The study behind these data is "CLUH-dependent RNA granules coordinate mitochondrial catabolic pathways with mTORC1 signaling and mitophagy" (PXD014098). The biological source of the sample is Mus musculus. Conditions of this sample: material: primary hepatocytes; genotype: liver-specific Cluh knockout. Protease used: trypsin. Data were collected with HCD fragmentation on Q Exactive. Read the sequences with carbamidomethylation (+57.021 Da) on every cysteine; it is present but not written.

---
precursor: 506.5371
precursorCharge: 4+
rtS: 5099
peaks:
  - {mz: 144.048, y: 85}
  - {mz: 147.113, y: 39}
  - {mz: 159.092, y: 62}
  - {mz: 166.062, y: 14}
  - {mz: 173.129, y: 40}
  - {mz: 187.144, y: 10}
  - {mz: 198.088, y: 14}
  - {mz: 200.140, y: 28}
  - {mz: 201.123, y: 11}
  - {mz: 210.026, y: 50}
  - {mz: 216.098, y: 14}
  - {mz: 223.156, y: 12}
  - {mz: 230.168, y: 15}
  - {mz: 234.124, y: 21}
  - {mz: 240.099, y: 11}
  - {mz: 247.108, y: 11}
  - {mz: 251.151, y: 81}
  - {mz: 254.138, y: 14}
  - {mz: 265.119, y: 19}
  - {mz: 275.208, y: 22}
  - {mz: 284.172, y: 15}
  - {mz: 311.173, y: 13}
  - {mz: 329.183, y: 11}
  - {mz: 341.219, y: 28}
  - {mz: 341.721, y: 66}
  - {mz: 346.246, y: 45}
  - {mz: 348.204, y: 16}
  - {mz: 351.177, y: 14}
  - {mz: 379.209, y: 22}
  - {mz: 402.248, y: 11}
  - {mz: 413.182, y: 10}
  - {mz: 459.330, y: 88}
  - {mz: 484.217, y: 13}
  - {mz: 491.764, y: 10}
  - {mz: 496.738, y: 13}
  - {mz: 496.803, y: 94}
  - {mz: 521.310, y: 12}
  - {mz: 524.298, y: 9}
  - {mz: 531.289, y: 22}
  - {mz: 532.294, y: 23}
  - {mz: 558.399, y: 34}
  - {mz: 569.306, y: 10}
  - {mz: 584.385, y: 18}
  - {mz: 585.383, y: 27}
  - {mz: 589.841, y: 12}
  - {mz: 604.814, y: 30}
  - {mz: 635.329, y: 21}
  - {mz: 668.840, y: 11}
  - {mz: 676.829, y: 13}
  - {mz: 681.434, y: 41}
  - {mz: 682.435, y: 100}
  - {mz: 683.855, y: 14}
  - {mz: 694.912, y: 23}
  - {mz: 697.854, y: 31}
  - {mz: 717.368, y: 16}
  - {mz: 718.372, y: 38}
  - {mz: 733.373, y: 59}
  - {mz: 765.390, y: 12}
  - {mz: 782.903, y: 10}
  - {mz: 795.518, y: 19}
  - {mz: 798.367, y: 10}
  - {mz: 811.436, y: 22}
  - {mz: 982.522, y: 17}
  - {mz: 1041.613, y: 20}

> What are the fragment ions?
147.113	y1 +K
275.208	y2 +K
346.246	y3 +A
459.330	y4 +L
230.168	y4^2+
558.399	y5 +V
1041.613	y9
521.310	y9^2+
589.841	y10^2+ +H
694.912	y12^2+ +PL
251.151	b2 +LH
379.209	b3 +Q
254.138	b4^2+ +Q
635.329	b5 +Q
982.522	b8 +PLH
491.764	b8^2+
604.814	b10^2+ +PE
697.854	b11^2+ +W
733.373	b12^2+ +A
782.903	b13^2+ +V
531.289	b9-H2O^2+
223.156	a2
200.140	int. AK
348.204	int. PLH
413.182	int. PEW
484.217	int. PEWA
159.092	imm W

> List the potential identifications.
LHQQQPLHPEWAVLAKK (confidence 0.99)